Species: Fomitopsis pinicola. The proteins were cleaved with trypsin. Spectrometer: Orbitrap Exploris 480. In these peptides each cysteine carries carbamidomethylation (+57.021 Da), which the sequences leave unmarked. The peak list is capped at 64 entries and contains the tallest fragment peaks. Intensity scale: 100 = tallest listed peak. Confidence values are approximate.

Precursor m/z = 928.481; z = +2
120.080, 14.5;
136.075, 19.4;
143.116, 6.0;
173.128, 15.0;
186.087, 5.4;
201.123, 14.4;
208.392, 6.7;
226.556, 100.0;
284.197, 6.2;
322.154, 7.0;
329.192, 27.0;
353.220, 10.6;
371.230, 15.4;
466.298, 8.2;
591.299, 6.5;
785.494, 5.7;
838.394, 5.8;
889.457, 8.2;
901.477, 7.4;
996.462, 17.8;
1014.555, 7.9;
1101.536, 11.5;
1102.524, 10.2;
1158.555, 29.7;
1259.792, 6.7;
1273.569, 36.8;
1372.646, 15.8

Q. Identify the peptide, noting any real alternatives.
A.
* SILGLVDGPDAQVFDGPR (almost certain, 99%)

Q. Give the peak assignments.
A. 329.192 -> y_3, 591.299 -> y_5, 889.457 -> y_8, 1101.536 -> y_10, 1158.555 -> y_11, 1273.569 -> y_12, 1372.646 -> y_13, 201.123 -> b_2, 371.230 -> b_4, 353.220 -> b_4-H2O, 466.298 -> b_5-H2O, 173.128 -> a_2, 284.197 -> ILG internal, 120.080 -> F immonium

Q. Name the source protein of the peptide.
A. dihydroneopterin aldolase (FOMPIDRAFT_1132301, S8F0X9, Fomitopsis schrenkii), residues 70 to 87.

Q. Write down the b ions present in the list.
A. b2 and b4.